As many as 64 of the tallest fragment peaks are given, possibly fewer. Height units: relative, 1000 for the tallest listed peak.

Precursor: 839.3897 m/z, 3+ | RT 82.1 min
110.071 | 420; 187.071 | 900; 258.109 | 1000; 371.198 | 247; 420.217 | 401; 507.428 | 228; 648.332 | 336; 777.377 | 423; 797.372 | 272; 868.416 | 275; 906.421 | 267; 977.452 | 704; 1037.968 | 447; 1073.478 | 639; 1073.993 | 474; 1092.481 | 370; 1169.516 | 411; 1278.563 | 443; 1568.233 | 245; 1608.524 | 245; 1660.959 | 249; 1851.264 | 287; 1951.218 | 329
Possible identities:
1. ADALAEVAREPDWDAEEVESGTR: high
PTMs: none; Formula: C105H162N30O42; Calculated monoisotopic mass: 2515.1463 Da; Source protein: Cobyrinate a,c-diamide synthase (cbiA, A0A558GBF0); Species: Haloferax volcanii; Measured neutral mass: 2515.147 Da; Residues whose order the peaks leave open: A1-D2, E6-D12, V18-E19, S20-R23
Annotated peaks:
- 187.071: b2
- 258.109: b3
- 371.198: b4
- 420.217: y4
- 648.332: y6
- 777.377: y7
- 797.372: b15-NH3^2
- 906.421: y8
- 977.452: y9
- 1037.968: y18^2
- 1073.478: y19^2
- 1092.481: y10
- 1278.563: y11

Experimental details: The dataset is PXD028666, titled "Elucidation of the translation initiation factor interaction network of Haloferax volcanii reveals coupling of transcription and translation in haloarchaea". The origin of the sample is Haloferax volcanii. Experimental condition: material: cytoplasmic extract, nickel affinity eluate; extract: His6-tag co-affinity isolation, tryptic digest. Protein digestion was performed with trypsin. For these measurements the instrument was LTQ Orbitrap Velos and fragmentation was done by HCD.